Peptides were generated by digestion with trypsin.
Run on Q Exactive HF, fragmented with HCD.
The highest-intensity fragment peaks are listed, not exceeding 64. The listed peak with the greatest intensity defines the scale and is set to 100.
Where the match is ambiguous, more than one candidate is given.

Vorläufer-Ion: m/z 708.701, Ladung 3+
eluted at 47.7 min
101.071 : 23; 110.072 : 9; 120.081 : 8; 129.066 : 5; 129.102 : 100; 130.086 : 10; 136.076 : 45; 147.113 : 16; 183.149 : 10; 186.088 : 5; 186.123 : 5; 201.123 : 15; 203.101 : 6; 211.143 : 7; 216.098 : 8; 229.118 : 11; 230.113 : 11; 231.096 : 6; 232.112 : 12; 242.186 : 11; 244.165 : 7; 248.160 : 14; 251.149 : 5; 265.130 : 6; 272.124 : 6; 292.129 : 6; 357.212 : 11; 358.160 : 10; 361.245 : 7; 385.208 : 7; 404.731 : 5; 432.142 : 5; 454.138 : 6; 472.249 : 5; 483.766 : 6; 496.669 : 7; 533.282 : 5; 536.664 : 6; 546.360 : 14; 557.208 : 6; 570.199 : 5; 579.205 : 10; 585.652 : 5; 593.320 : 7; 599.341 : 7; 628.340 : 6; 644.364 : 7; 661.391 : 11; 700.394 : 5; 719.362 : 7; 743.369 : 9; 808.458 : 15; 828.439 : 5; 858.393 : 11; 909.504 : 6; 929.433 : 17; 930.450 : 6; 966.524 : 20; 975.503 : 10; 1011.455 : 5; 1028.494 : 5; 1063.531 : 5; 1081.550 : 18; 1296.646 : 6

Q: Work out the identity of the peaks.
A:
| m/z | ion |
|---|---|
| 129.102 | y(1)-H2O |
| 101.071 | immonium Q |
| 966.524 | y(8) |
| 1081.550 | y(9) |
| 147.113 | y(1) |
| 808.458 | y(6) |
| 546.360 | y(4) |
| 248.160 | y(2) |
| 357.212 | b(3) |
| 661.391 | y(5) |
| 242.186 | b(2) |
| 130.086 | y(1)-NH3 |
| 358.160 | DLE internal |
| 120.081 | immonium F |
| 644.364 | y(5)-NH3 |
| 599.341 | b(5) |
| 361.245 | y(3) |
| 1296.646 | y(11) |
| 909.504 | y(7) |
| 483.766 | y(8)++ |
| 930.450 | b(16)-NH3++ |
| 404.731 | y(6)++ |
| 1063.531 | y(9)-H2O |
| 828.439 | b(7) |
| 700.394 | b(6) |

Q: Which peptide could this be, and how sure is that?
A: LKDLETQSQDGTFDK[Carbamidomethyl]LTK [90%]

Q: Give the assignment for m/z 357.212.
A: m/z 357.212 = b(3); the first 3 residues (LKD), charge 1+.

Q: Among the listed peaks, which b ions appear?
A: b2, b3, b5, b6 and b7.